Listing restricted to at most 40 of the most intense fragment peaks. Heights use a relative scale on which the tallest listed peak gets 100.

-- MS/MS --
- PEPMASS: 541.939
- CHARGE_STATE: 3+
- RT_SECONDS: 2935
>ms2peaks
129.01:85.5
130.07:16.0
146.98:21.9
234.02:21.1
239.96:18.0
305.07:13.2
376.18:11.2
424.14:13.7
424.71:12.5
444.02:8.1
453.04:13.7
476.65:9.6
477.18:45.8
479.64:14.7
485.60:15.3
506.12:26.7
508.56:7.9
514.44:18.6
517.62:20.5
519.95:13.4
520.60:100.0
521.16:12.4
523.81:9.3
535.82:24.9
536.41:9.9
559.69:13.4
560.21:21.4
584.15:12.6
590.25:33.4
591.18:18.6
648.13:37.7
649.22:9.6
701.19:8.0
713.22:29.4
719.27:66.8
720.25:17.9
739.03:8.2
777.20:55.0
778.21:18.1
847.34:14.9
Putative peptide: SM(+15.99)RDAAEKEITAASK
Conf.: very high, 99%
Mods: oxidation on M2
Chemical formula: C65H114N20O26S
Theoretical neutral mass: 1622.7934 Da
Intensity explained: 64%
From protein: DUF2059 domain-containing protein (H16_A0790, Q0KDI4)
Location: 173-187
Protein's organism: Cupriavidus necator
Precursor neutral mass: 1622.795 Da
What each peak is: [(146.98, "y1"), (234.02, "y2"), (305.07, "y3"), (376.18, "y4"), (477.18, "y5"), (590.25, "y6"), (719.27, "y7"), (847.34, "y8"), (424.14, "y8++"), (559.69, "y11++"), (506.12, "b4"), (648.13, "b6"), (777.20, "b7"), (453.04, "b8++"), (517.62, "b9++"), (129.01, "y1-H2O"), (701.19, "y7-H2O"), (479.64, "y9-H2O++"), (508.56, "b9-H2O++"), (535.82, "prec-H2O+++"), (649.22, "b6 iso1"), (720.25, "y7 iso1"), (778.21, "b7 iso1")]

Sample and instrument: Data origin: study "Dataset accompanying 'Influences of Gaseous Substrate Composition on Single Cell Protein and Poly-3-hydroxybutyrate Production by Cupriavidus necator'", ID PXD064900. The sample was prepared from Cupriavidus necator H16. Recorded for this sample: strain: H16 (ATCC 17699); material: cell pellet; medium: defined minimal medium DSM 55 modified. enzyme=trypsin. Source instrument: Orbitrap Fusion Lumos. Fragment m/z values are accurate only to about 0.5.